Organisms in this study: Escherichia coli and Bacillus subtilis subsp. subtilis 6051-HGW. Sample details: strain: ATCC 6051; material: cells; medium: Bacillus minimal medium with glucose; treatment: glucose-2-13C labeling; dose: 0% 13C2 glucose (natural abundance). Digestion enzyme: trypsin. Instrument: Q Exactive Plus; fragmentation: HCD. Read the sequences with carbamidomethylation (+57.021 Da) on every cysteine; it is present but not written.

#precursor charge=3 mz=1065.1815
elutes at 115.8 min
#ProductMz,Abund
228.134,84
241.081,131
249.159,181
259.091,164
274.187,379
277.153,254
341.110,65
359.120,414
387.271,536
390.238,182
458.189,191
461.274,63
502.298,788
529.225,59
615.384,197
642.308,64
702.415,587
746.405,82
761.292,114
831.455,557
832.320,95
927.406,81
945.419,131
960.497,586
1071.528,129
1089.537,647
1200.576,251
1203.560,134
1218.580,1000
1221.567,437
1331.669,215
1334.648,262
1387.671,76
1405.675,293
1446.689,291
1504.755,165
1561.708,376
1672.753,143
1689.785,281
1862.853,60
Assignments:
ion	m/z
y2 +VR	274.19
y3 +I	387.27
y4 +D	502.30
y5 +L	615.38
y6 +S	702.42
y7 +E	831.46
y8 +E	960.50
y9 +E	1089.54
y10 +E	1218.58
y11 +I	1331.67
y12 +D	1446.69
y13 +D	1561.71
y14 +Q	1689.79
b2 +YL	277.15
b3 +L	390.24
b4 +A	461.27
b7 +N(deam)GL	746.41
b12	1221.57
b13 +I	1334.65
b14 +A	1405.68
b15 +V	1504.76
b18 +QDD	1862.85
y9-H2O	1071.53
y10-H2O	1200.58
y14-NH3	1672.75
b12-H2O	1203.56
b14-H2O	1387.67
a2	249.16
internal VQ	228.13
internal EE-H2O	241.08
internal EE	259.09
internal QDD	359.12
internal VQDD	458.19
Peptide: YLLAN(deam)GLGSDTDIAVQDDIEEEESLDIVR (high)
PTMs: deamidation on N5
Chemical formula: C136H217N33O55
Calculated mass: 3192.5198 Da
Matched intensity: 94%
Backbone bonds with an ion: 20 of 28
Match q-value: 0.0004
Species: Bacillus subtilis
Stretches of unproven order: Y1-L2, N5-L7, G8-D12, V28-R29